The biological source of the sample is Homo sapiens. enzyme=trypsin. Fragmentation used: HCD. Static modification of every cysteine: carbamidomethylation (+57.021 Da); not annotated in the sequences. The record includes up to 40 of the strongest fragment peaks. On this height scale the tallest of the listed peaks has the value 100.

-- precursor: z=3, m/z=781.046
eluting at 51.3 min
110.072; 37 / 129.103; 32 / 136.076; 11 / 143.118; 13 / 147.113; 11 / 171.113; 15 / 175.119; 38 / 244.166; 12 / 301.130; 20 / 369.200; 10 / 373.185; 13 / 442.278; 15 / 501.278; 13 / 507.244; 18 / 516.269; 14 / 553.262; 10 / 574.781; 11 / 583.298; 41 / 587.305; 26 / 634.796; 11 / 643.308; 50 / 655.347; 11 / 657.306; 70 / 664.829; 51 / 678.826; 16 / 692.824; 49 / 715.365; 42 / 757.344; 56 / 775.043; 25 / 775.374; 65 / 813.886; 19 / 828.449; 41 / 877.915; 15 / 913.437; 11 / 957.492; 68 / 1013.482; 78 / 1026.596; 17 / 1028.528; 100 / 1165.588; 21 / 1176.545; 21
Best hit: RSEKPNWDYHAEIQAFGHR
Probability correct: 99%
Alternatives: -
Chemical formula: C104H149N33O30
Monoisotopic mass: 2340.1148 Da
From protein: Large ribosomal subunit protein mL44 (MRPL44, Q9H9J2)
Stretches of unproven order: R1-E3, P5-D8, G17-H18
Marked peaks: y1 (175.119), y3 (369.200), y4 (516.269), y5 (587.305), y6 (715.365), y7 (828.449), y8 (957.492), y9 (1028.528), y10 (1165.588), y10²⁺ (583.298), y11²⁺ (664.829), b3 (373.185), b4 (501.278), b8 (1013.482), b8²⁺ (507.244), b9 (1176.545), b10²⁺ (657.306), b11²⁺ (692.824), b12²⁺ (757.344), b13²⁺ (813.886), b14²⁺ (877.915), b15²⁺ (913.437), y10-NH3²⁺ (574.781), precursor-H2O³⁺ (775.043), precursor-NH3³⁺ (775.374), int NW (301.130), imm H (110.072), imm Y (136.076)